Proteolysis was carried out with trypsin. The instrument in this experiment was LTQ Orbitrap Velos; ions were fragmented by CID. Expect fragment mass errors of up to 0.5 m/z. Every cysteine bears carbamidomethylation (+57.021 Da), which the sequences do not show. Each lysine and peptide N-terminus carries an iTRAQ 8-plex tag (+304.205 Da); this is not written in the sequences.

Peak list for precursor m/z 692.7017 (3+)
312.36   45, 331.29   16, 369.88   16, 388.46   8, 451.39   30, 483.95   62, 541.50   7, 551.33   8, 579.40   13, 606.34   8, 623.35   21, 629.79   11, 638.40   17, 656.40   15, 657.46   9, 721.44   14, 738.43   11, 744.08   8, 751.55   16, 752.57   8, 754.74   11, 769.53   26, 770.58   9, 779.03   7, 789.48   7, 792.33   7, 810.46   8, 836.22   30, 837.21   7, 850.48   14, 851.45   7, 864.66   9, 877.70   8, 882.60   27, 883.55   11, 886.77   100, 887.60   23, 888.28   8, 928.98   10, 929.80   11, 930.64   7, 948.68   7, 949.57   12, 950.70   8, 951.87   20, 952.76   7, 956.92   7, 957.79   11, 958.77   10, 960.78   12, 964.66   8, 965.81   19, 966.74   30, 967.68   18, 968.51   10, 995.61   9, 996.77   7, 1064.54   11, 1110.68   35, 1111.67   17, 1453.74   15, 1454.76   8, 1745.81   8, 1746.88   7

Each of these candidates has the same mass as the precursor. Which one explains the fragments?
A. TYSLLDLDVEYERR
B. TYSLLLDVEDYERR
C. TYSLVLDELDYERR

B, peptide TYSLLLDVEDYERR. Matching the b and y ions to the spectrum gives 16 for A, 18 for B and 13 for C.

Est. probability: 0.99
Peak annotations: y2 (331.29) | y4 (623.35) | y4(2+) (312.36) | y5 (738.43) | y5(2+) (369.88) | y7(2+) (483.95) | y12(2+) (754.74) | y13(2+) (836.22) | b3 (656.40) | b4 (769.53) | b5 (882.60) | b6 (995.61) | b7 (1110.68) | b10 (1453.74) | b12 (1745.81) | b13(2+) (951.87) | y4-NH3 (606.34) | y5-NH3 (721.44) | y6-NH3 (850.48) | y8-NH3 (1064.54) | b2-H2O (551.33) | b3-H2O (638.40) | b4-H2O (751.55) | b12-H2O(2+) or b5-H2O (864.66) | b4-H2O iso1 (752.57) | b4 iso1 (770.58) | y6-NH3 iso1 (851.45) | b5 iso1 (883.55) | b6 iso1 (996.77) | b7 iso1 (1111.67) | b10 iso1 (1454.76) | b12 iso1 (1746.88)